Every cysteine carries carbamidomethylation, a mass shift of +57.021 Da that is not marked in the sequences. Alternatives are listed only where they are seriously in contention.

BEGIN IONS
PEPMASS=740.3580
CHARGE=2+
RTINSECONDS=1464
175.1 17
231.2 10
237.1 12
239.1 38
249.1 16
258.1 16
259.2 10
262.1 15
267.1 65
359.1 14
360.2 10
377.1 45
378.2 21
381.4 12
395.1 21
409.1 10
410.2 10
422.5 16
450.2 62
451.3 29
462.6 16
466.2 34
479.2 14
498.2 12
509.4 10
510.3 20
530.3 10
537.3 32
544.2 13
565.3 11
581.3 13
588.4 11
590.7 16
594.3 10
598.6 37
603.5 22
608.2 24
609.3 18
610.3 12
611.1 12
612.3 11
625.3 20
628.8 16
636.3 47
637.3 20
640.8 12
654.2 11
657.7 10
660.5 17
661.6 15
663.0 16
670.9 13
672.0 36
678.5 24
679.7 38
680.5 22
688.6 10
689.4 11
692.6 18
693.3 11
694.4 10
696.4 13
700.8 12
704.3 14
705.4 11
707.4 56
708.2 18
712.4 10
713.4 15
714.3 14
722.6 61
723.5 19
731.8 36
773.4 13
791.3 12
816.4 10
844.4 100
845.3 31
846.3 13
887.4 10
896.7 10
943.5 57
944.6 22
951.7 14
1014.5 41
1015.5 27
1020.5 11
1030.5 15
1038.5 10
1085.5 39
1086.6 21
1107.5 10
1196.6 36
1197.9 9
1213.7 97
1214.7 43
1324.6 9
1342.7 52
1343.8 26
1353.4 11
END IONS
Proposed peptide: HEQAAVHAADGFAR, firm, 99%
Mods: none
Chemical formula: C63H94N22O20
Intensity explained: 51%
Bond coverage: 10 of 13
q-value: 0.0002
Order not fixed by the main ion series: G11-A13
Assignments: y1 175.1; y4 450.2; y5 565.3; y7 707.4; y8 844.4; y9 943.5; y10 1014.5; y11 1085.5; y12 1213.7; y13 1342.7; y13++ 672.0; b2 267.1; b3 395.1; b4 466.2; b5 537.3; b7 773.4; b10 1030.5; y13-H2O 1324.6; b2-H2O 249.1; b3-H2O 377.1; a2 239.1; a5 509.4; y6 or b6 636.3; prec-H2O++ 731.8; y7 isotope 708.2; y8 isotope 845.3; y9 isotope 944.6; y10 isotope 1015.5; y11 isotope 1086.6; y12 isotope 1214.7; y13 isotope 1343.8

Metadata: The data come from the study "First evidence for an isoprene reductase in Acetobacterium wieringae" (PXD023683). Recorded for this sample: organism: enrichment culture (Acetobacterium wieringae and Comamonas sp.); material: cells; medium: H2/bicarbonate minimal medium; treatment: isoprene; time: 10 days. Digestion was done with trypsin. Spectra were acquired by HCD fragmentation; the instrument was Orbitrap Fusion Lumos. Fragment m/z values are accurate only to about 0.5.